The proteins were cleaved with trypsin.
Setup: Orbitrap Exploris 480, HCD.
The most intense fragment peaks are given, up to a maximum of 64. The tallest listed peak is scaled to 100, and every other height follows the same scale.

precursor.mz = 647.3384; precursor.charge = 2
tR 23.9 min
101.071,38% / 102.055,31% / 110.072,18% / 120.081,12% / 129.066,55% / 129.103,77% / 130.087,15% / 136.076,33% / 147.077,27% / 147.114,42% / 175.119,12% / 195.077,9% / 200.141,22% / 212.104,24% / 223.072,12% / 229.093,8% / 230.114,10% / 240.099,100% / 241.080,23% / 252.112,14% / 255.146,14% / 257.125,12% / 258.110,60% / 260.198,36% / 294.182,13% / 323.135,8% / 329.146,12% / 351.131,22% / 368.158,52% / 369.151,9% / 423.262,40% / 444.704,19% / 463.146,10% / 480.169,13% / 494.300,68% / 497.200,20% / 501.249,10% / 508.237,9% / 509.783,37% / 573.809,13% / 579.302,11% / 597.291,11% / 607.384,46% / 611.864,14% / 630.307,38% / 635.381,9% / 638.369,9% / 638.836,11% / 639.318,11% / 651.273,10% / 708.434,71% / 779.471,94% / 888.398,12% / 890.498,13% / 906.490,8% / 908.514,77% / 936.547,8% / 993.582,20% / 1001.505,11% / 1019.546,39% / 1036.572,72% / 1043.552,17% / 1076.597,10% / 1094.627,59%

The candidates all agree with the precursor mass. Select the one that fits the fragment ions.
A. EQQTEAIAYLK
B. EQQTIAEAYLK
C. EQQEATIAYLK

Best fit: C
The number of matched b and y ions is 8 for A, 7 for B and 10 for C.

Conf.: near certain
Assignments: 240.099 -> b2-H2O | 779.471 -> y7 | 129.103 -> y1-H2O | 908.514 -> y8 | 1036.572 -> y9 | 708.434 -> y6 | 494.300 -> y4 | 258.110 -> b2 | 368.158 -> b3-H2O | 607.384 -> y5 | 147.114 -> y1 | 423.262 -> y3 | 1019.546 -> y9-NH3 | 101.071 -> imm Q | 509.783 -> y9-H2O 2+ | 260.198 -> y2 | 136.076 -> imm Y | 102.055 -> a1 | 241.080 -> b2-NH3 | 497.200 -> b4-H2O | 130.087 -> y1-NH3 | 573.809 -> y10-H2O 2+ | 890.498 -> y8-H2O | 329.146 -> int. QEA | 257.125 -> int. QQ | 230.114 -> a2